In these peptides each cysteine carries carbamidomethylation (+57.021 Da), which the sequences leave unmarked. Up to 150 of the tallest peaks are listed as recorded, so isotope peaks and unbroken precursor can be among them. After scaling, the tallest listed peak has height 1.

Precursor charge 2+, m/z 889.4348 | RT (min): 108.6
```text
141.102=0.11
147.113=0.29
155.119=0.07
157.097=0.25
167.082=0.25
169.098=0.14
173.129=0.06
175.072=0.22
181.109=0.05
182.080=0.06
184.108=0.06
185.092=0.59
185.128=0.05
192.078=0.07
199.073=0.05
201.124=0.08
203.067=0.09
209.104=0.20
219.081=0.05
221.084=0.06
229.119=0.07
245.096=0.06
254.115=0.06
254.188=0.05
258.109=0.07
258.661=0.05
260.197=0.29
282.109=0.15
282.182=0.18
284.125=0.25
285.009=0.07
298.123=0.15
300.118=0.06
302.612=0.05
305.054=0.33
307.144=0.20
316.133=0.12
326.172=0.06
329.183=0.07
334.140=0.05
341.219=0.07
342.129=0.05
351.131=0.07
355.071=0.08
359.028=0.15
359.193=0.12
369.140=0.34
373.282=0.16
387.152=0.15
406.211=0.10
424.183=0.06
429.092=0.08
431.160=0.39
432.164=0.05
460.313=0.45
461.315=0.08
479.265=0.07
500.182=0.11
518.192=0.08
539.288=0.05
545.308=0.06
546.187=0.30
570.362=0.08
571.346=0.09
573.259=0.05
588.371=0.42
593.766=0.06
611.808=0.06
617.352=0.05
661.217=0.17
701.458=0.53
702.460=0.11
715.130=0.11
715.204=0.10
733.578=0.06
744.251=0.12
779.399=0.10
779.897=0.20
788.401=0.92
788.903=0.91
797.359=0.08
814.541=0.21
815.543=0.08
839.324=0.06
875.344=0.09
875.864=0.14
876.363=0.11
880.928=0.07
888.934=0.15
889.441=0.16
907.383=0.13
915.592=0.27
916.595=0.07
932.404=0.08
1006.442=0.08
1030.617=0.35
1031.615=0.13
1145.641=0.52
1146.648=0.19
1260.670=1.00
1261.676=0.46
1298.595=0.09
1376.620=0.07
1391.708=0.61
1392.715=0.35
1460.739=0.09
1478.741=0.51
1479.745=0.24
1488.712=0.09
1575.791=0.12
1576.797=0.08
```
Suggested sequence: DSPSMDDDTLLQSLLK
Chance of being right: 99%
Modifications: none
Error: +5.6 ppm
Intensity explained: 70%
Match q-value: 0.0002
From protein: Receptor-type tyrosine-protein phosphatase N2 (Ptprn2, P80560)
Taxon: Mus musculus
Observed mass: 1776.855 Da
Residues whose order the peaks leave open: D1-S2
Annotation:
147.113,y1
157.097,int(SP-CO)
167.082,int(SP-H2O)
173.129,int(SL-CO)
175.072,a2
185.092,int(SP)
201.124,int(SL)
203.067,b2
219.081,int(SM)
260.197,y2
282.109,b3-H2O
298.123,int(PSM-H2O)
300.118,b3
316.133,int(PSM)
329.183,int(LQS)
369.140,b4-H2O
373.282,y3
387.152,b4
431.160,int(PSMD)
432.164,int(PSMD) isotope
460.313,y4
461.315,y4 isotope
500.182,b5-H2O
518.192,b5
546.187,int(PSMDD)
570.362,y5-H2O
571.346,y5-NH3
588.371,y5
661.217,int(PSMDDD)
701.458,y6
702.460,y6 isotope
779.399,y14-H2O++
788.401,y14++
788.903,y14++ isotope
814.541,y7
815.543,y7 isotope
915.592,y8
916.595,y8 isotope
1030.617,y9
1031.615,y9 isotope
1145.641,y10
1146.648,y10 isotope
1260.670,y11
1261.676,y11 isotope
1391.708,y12
1392.715,y12 isotope
1460.739,y13-H2O
1478.741,y13
1479.745,y13 isotope
1575.791,y14
1576.797,y14 isotope

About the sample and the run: Derived from Mus musculus. Recorded for this sample: material: cerebrospinal fluid. Peptides were produced with trypsin as the protease. The instrument in this experiment was Q Exactive HF; ions were fragmented by HCD.